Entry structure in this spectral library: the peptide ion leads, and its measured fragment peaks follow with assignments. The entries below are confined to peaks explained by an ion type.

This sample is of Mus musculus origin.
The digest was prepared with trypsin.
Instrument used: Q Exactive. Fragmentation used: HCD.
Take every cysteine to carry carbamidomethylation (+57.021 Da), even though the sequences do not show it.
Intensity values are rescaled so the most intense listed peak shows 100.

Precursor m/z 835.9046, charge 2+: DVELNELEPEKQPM
<150.059, 4> [y1]
<187.108, 30> [a2]
<215.103, 28> [b2]
<227.102, 6> [int EP]
<244.093, 5> [int NE]
<247.112, 100> [y2]
<339.167, 4> [int ELN-H2O]
<344.144, 22> [b3]
<355.199, 30> [int PEK]
<357.176, 7> [int ELN]
<457.226, 10> [b4]
<483.255, 41> [int PEKQ]
<486.221, 5> [int ELNE]
<503.262, 3> [y4]
<683.292, 4> [b6-NH3]
<700.319, 12> [b6]
<729.366, 23> [y6]
<813.403, 5> [b7]
<840.408, 4> [y7-H2O]
<942.444, 12> [b8]
<971.482, 4> [y8]
<1214.576, 5> [y10]
<1406.682, 7> [b12-H2O]
<1424.693, 38> [b12]
How sure: very strong

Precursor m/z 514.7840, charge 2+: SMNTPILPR
<74.061, 8> [Imm-T]
<86.097, 100> [Imm-L/I]
<87.056, 16> [Imm-N]
<104.053, 4> [Imm-M]
<175.120, 15> [y1]
<191.085, 28> [a2]
<219.080, 11> [b2]
<255.145, 6> [y2-NH3]
<272.172, 9> [y2]
<298.201, 4> [y5++]
<385.258, 4> [y3]
<396.740, 3> [y7-H2O++]
<434.177, 2> [b4]
<498.342, 3> [y4]
<595.393, 46> [y5]
<792.476, 7> [y7-H2O]
<810.484, 14> [y7]
How sure: very strong

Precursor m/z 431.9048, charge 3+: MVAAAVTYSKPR
<104.053, 48> [Imm-M]
<112.087, 2> [Imm-R-NH3]
<115.087, 19> [int AA-CO]
<136.076, 32> [Imm-Y]
<143.082, 33> [int AA]
<143.118, 19> [int VA-CO]
<171.113, 15> [int VA]
<173.128, 19> [int VT-CO]
<175.119, 12> [y1]
<183.113, 14> [int VT-H2O]
<201.124, 15> [int VT]
<203.121, 100> [a2]
<214.119, 41> [int AAA]
<216.134, 8> [int SK]
<231.116, 18> [b2]
<237.124, 5> [int TY-CO]
<242.150, 8> [int VAA]
<247.108, 5> [int TY-H2O]
<255.147, 6> [y2-NH3]
<265.118, 3> [int TY]
<272.174, 12> [y2]
<313.187, 9> [int SKP]
<325.685, 2> [y5++]
<343.195, 2> [int AAVT]
<376.208, 11> [y6++]
<400.267, 7> [y3]
<425.742, 7> [y7++]
<426.242, 7> [y7++ 13C]
<487.299, 25> [y4]
<496.779, 10> [y9++]
<650.363, 40> [y5]
<734.383, 7> [y6-NH3]
<751.409, 80> [y6]
<850.477, 20> [y7]
<921.512, 13> [y8]
<992.548, 6> [y9]
How sure: very strong

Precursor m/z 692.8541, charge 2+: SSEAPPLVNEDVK
<102.056, 26> [Imm-E]
<129.103, 10> [y1-H2O]
<147.077, 9> [a2]
<147.113, 7> [y1]
<157.062, 19> [b2-H2O]
<175.072, 28> [b2]
<201.087, 22> [int EA]
<246.182, 21> [y2]
<286.104, 50> [b3-H2O]
<304.115, 39> [b3]
<357.140, 9> [b4-H2O]
<457.250, 6> [y8++]
<505.781, 79> [y9++]
<604.293, 9> [y5]
<683.838, 5> [precursor-H2O++]
<703.361, 6> [y6]
<913.495, 33> [y8]
<992.532, 6> [y9-H2O]
<1010.551, 100> [y9]
<1081.581, 6> [y10]
How sure: very strong